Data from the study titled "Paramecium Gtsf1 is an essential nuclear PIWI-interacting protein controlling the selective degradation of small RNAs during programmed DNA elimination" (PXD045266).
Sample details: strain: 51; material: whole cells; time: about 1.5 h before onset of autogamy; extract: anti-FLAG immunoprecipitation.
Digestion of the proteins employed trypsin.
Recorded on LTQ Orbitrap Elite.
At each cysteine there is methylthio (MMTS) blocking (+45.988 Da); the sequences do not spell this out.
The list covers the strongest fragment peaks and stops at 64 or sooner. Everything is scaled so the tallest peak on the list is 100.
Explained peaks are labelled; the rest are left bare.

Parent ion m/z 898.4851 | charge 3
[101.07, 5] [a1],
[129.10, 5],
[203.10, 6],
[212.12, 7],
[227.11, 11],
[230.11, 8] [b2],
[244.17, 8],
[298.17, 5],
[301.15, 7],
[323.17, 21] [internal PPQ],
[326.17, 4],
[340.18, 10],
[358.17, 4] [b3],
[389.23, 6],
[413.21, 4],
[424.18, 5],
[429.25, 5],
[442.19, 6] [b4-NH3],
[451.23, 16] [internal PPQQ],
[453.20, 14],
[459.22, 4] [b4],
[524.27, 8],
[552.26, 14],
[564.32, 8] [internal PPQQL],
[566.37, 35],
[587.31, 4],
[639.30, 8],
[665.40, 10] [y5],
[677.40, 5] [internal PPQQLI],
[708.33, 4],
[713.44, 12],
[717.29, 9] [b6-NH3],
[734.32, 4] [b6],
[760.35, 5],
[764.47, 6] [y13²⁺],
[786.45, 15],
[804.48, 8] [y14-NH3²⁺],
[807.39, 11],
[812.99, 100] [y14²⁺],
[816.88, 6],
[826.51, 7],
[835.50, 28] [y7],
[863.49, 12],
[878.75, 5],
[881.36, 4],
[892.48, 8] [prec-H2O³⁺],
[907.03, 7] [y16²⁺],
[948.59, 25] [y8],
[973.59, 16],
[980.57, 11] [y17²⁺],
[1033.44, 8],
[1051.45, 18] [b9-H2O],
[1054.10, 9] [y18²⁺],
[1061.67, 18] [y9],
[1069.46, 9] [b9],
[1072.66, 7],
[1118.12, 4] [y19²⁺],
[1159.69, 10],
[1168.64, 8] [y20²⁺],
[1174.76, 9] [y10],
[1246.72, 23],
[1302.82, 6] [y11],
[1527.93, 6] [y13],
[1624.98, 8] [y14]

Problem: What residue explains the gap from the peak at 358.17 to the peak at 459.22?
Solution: The residue mass of threonine (T) is 101.05, which matches the gap of 101.05.

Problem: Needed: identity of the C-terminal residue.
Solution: K = lysine.

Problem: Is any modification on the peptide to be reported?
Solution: Yes. Modification list: oxidation on M6.

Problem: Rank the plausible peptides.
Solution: QTQTQM[Oxidation]FSTPPQQLILGIIYNKK (prob. 99%)